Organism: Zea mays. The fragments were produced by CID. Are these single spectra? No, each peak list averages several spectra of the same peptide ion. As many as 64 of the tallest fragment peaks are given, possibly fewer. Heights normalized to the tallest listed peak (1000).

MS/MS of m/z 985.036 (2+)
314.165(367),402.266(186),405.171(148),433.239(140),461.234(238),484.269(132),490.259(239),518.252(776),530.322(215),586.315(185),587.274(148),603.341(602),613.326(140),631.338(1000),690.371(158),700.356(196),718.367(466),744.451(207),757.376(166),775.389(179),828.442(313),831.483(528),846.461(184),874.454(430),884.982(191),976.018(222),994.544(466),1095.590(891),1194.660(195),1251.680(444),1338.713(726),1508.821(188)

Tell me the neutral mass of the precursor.
The neutral mass is 1968.057 Da, from (m/z − 1.00728) × 2.

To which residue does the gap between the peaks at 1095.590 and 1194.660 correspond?
Between the peaks lies a gap of 99.070, matching valine (V), for which the residue mass is 99.068.

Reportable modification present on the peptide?
None to report.

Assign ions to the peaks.
y4 (402.27); y5 (530.32); y7 (744.45); y8 (831.48); y9 (994.54); y10 (1095.59); y11 (1194.66); y12 (1251.68); y15 (1508.82); y16^2 (828.44); y17^2 (884.98); b3 (314.17); b4 (461.23); b5 (518.25); b6 (631.34); b7 (718.37); b8 (775.39); b9 (874.45); b6-18 (613.33); b7-18 (700.36); b8-18 (757.38); a4 (433.24); a5 (490.26); a6 (603.34); a7 (690.37); a9 (846.46); parent-18^2 (976.02)

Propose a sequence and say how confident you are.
{"AELFGISGVTYSLTQGVVK": 0.99}